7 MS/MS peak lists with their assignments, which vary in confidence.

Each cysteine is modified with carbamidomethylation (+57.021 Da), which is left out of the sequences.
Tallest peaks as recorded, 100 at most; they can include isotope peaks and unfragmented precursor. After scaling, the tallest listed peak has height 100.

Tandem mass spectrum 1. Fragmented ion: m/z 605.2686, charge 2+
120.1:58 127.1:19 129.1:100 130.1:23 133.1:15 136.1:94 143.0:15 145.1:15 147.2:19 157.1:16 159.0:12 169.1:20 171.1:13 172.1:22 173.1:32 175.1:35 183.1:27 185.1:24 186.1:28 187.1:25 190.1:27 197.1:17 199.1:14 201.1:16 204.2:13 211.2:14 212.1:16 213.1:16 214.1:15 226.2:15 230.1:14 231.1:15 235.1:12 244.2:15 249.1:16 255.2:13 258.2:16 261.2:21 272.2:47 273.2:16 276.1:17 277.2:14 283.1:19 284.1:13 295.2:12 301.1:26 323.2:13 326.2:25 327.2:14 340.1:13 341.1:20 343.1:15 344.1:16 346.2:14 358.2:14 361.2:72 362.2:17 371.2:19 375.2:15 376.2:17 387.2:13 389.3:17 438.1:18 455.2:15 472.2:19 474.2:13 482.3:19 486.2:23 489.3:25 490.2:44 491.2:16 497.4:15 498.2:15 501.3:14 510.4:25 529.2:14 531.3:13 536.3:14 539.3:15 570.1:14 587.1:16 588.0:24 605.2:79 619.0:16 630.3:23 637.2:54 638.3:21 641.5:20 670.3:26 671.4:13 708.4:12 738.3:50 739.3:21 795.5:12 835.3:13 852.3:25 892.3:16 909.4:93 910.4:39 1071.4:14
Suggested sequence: N[+0.9840]GQGNTFEWR, probability 95%
Ion assignments:
- y1, 175.1
- y2, 361.2
- y3, 490.2
- y4, 637.2
- y5, 738.3
- y6, 852.3
- y7, 909.4
- b2, 173.1
- b3, 301.1
- b4, 358.2
- y1-H2O, 157.1
- y2-H2O, 343.1
- y2-NH3, 344.1
- b3-H2O, 283.1
- b4-H2O, 340.1
- b4-NH3, 341.1
- a2, 145.1
- b5-NH3 or y7 2+, 455.2
- b5 or y3-H2O, 472.2
- imm. F, 120.1
- imm. W, 159.0
- y2 isotope, 362.2
- y3 isotope, 491.2
- y4 isotope, 638.3
- y5 isotope, 739.3
- y7 isotope, 910.4

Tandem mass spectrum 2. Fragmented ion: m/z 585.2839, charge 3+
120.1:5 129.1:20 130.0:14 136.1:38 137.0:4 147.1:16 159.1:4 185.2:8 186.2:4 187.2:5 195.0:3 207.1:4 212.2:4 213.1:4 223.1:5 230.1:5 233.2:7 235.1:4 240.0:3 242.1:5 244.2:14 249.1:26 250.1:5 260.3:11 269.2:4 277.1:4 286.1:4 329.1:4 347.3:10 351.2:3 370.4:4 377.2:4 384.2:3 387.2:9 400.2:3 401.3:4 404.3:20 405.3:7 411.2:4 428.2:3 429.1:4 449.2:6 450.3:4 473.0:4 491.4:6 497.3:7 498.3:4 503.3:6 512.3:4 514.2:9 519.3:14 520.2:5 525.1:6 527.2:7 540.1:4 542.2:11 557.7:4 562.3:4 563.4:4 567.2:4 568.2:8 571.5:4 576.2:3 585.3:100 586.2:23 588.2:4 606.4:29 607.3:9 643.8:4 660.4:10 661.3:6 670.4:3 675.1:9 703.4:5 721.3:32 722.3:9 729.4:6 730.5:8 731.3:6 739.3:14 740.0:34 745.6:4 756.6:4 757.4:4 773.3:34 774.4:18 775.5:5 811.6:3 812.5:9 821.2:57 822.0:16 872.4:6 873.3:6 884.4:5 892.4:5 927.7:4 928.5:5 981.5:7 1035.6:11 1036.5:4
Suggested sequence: IYERPNPYDSN[+0.9840]GSLK, probability 99%
Ion assignments:
- y1, 147.1
- y3, 347.3
- y4, 404.3
- y5, 519.3
- y6, 606.4
- y7, 721.3
- y8, 884.4
- y9, 981.5
- y9 2+, 491.4
- y12 2+, 675.1
- y14 2+, 821.2
- b2, 277.1
- b4, 562.3
- b6, 773.3
- y1-H2O, 129.1
- a2, 249.1
- y2 or y5 2+, 260.3
- y4-NH3 or b6 2+, 387.2
- imm. Y, 136.1
- y4 isotope, 405.3
- y5 isotope, 520.2
- y6 isotope, 607.3
- y7 isotope, 722.3
- b6 isotope, 774.4

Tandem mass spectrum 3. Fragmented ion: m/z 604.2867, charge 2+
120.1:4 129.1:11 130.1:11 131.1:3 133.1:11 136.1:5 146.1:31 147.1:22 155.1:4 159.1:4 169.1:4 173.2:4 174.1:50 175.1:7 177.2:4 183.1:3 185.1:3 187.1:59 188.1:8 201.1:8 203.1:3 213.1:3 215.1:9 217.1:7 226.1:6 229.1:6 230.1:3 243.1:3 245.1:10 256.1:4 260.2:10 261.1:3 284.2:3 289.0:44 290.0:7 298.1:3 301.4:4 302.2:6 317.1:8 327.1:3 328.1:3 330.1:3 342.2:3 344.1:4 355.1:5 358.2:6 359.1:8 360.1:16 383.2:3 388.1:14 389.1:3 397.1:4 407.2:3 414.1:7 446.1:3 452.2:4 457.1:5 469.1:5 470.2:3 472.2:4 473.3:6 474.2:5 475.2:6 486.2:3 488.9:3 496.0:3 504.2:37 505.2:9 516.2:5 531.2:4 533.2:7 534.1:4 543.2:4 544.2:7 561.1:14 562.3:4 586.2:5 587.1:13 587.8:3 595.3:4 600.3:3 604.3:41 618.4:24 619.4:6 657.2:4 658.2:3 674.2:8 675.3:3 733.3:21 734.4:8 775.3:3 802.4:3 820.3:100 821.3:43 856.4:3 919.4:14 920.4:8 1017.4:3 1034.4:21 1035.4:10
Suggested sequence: MR[+0.9840]VSDNDEIK, probability 99%
Ion assignments:
- y1, 147.1
- y2, 260.2
- y4, 504.2
- y5, 618.4
- y6, 733.3
- y7, 820.3
- y8, 919.4
- b2, 289.0
- b3, 388.1
- b4, 475.2
- y1-H2O, 129.1
- y1-NH3, 130.1
- y5-H2O, 600.3
- b4-H2O, 457.1
- a3, 360.1
- y4 isotope, 505.2
- y5 isotope, 619.4
- y6 isotope, 734.4
- y7 isotope, 821.3
- y8 isotope, 920.4

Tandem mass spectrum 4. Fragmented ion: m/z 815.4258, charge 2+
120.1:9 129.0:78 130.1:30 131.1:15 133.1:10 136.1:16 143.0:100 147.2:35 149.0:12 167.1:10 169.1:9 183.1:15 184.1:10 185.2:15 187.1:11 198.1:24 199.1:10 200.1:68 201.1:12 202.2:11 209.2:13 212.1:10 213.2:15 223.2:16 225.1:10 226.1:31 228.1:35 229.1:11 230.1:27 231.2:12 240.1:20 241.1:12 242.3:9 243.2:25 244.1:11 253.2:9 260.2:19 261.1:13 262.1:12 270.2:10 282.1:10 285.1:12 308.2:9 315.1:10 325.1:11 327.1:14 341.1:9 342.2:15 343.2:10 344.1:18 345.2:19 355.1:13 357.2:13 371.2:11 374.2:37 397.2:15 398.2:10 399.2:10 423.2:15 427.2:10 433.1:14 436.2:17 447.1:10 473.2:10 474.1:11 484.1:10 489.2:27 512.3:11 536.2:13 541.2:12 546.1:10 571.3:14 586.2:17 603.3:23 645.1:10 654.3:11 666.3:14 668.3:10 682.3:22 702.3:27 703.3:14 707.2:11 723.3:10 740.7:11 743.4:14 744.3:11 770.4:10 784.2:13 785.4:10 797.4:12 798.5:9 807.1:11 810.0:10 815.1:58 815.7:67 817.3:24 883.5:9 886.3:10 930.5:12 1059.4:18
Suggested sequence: NLNKTEIDVNN[+0.9840]NIK, probability 90%; NLNKTEIDVNNN[+0.9840]IK, probability 10%
The doubt is over which residue is modified.
Ion assignments for the first candidate:
- y1, 147.2
- y2, 260.2
- y3, 374.2
- y4, 489.2
- y5, 603.3
- y6, 702.3
- y8, 930.5
- y9, 1059.4
- b2, 228.1
- b3, 342.2
- b5, 571.3
- y1-H2O, 129.0
- y3-NH3, 357.2
- y5-NH3, 586.2
- b3-NH3, 325.1
- b6-H2O, 682.3
- a2, 200.1
- y6 isotope, 703.3

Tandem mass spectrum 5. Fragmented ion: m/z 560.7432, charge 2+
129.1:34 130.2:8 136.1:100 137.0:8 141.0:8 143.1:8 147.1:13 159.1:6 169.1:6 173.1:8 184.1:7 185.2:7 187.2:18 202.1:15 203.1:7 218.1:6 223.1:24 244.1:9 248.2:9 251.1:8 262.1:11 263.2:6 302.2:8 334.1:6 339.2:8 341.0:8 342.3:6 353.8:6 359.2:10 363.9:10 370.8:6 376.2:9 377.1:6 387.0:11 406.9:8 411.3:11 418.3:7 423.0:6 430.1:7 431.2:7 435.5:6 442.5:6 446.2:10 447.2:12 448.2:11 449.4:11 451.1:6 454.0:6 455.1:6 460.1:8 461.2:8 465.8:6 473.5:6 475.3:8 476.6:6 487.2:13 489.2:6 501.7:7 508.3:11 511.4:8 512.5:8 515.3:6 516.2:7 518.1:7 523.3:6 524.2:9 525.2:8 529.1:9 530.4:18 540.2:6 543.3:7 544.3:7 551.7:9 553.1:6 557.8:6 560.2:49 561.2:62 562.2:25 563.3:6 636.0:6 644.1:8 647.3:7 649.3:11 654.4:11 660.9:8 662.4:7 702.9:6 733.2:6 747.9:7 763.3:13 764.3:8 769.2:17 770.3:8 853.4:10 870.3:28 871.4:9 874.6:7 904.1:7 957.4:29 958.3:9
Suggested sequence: YSTN[+0.9840]NEYTK, probability 65%; YSTNN[+0.9840]EYTK, probability 30%
The doubt is over which residue is modified.
Ion assignments for the first candidate:
- y1, 147.1
- y2, 248.2
- y3, 411.3
- y4, 540.2
- y5, 654.4
- y7, 870.3
- y8, 957.4
- b2, 251.1
- y1-H2O, 129.1
- y4-NH3, 523.3
- y7-NH3, 853.4
- b3-H2O, 334.1
- a2, 223.1
- precursor-H2O 2+, 551.7
- y7 isotope, 871.4
- y8 isotope, 958.3

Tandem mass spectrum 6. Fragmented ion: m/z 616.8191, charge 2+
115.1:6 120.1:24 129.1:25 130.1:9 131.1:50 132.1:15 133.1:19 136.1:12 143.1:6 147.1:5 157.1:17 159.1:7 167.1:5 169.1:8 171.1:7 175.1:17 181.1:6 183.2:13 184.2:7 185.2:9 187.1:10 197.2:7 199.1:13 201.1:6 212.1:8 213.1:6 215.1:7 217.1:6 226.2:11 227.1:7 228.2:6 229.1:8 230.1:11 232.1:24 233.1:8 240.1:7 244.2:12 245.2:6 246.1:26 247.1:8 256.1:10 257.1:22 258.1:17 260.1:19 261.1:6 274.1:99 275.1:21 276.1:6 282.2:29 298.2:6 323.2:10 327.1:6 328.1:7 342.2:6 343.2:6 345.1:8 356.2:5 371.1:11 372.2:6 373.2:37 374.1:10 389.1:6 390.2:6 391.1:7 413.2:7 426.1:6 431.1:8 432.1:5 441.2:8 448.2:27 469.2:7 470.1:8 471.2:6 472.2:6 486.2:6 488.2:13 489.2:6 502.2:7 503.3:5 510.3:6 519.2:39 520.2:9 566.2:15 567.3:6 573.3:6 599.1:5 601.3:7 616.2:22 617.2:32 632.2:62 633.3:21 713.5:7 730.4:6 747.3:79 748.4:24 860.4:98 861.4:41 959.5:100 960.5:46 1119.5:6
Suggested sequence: LCVIDLAGSER, probability 99%
Ion assignments:
- y1, 175.1
- y3, 391.1
- y4, 448.2
- y5, 519.2
- y5 2+, 260.1
- y6, 632.2
- y7, 747.3
- y8, 860.4
- y9, 959.5
- y10, 1119.5
- b2, 274.1
- b3, 373.2
- b4, 486.2
- b5, 601.3
- y1-H2O, 157.1
- y4-NH3, 431.1
- y5-NH3, 502.2
- y7-NH3, 730.4
- b2-H2O, 256.1
- a2, 246.1
- a3, 345.1
- a5, 573.3
- y5 isotope, 520.2
- y6 isotope, 633.3
- y7 isotope, 748.4
- y8 isotope, 861.4
- y9 isotope, 960.5

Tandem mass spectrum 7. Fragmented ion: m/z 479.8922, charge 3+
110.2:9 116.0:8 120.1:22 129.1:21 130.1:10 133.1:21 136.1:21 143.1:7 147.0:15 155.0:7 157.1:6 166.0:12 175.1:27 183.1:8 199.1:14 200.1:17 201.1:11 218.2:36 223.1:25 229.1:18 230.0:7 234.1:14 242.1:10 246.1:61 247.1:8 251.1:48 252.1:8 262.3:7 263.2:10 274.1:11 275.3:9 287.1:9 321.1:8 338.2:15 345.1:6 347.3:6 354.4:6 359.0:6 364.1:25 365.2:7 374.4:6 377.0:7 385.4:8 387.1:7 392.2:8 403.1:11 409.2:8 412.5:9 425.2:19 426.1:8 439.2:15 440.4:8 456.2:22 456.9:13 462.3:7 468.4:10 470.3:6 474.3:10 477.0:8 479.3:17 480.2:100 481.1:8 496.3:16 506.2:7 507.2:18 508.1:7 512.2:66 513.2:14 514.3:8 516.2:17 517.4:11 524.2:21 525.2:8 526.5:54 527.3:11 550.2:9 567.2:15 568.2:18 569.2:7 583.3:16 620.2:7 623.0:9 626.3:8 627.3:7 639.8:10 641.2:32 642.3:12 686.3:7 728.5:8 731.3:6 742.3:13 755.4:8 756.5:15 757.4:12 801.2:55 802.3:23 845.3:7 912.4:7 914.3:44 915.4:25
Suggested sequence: CLLHICESSYR, probability 99%
Ion assignments:
- y1, 175.1
- y2, 338.2
- y3, 425.2
- y4, 512.2
- y5, 641.2
- y6, 801.2
- y7, 914.3
- y8 2+, 526.5
- b2, 274.1
- b3, 387.1
- b4, 524.2
- b4-H2O, 506.2
- a1, 133.1
- a2, 246.1
- imm. Y, 136.1
- y4 isotope, 513.2
- b4 isotope, 525.2
- y5 isotope, 642.3
- y6 isotope, 802.3
- y7 isotope, 915.4

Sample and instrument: The sample derives from Plasmodium berghei anka. Expect fragment mass errors of up to 0.5 m/z.